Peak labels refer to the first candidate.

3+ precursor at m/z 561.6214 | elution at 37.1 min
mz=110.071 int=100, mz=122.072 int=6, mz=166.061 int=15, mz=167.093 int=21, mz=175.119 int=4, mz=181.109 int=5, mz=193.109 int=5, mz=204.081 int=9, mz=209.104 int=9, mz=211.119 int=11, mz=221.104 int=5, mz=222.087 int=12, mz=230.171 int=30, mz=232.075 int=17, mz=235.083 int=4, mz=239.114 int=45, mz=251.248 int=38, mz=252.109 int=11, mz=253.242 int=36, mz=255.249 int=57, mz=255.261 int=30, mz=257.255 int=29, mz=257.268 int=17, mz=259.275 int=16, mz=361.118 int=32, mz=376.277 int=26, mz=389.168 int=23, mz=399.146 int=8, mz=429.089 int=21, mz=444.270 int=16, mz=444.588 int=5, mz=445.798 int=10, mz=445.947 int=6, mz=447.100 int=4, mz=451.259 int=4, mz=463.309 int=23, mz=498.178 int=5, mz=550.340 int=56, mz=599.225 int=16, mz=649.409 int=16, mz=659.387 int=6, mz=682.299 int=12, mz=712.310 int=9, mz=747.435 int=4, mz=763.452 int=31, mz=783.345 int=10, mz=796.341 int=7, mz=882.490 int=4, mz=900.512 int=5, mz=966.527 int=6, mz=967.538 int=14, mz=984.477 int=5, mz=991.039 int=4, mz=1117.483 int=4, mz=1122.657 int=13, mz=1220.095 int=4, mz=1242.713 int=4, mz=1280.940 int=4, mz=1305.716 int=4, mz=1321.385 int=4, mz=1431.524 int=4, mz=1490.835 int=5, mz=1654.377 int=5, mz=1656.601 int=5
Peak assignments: Imm-H = 110.071, a2+ = 211.119, b2-H2O+ = 221.104, intact tag = 230.171, b2+ = 239.114, int. C(+57.02)AE = 361.118, y1+ = 376.277, b3+ = 399.146, y2+ = 463.309, int. HC(+57.02)AE = 498.178, y3+ = 550.340, b5+ = 599.225, y4+ = 649.409, b6+ = 712.310, y5+ = 763.452, b7+ = 783.345, y6+ = 900.512
Top hit: THC(+57.02)AEIAHNVSSK(+229.16), confident
Mods: carbamidomethylation on C3 and a TMT 6/10/11-plex tag on K13 | Calculated monoisotopic mass: 1681.8409 Da | Precursor mass error: +0.9 ppm | Cleavages seen: 10 of 12 | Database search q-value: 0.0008 | Residues the ladder does not order: T1-H2, A4-E5

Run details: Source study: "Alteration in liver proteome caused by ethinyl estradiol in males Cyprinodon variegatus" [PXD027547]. Sample organism: Cyprinodon variegatus. The sample: run type: fraction series; material: liver; sex: male; TMT mix: 5 ethinyl estradiol 100 ng/L pools and 5 solvent control (DMSO) pools; time: 7 days exposure. enzyme=trypsin. MS used: LTQ Orbitrap Elite.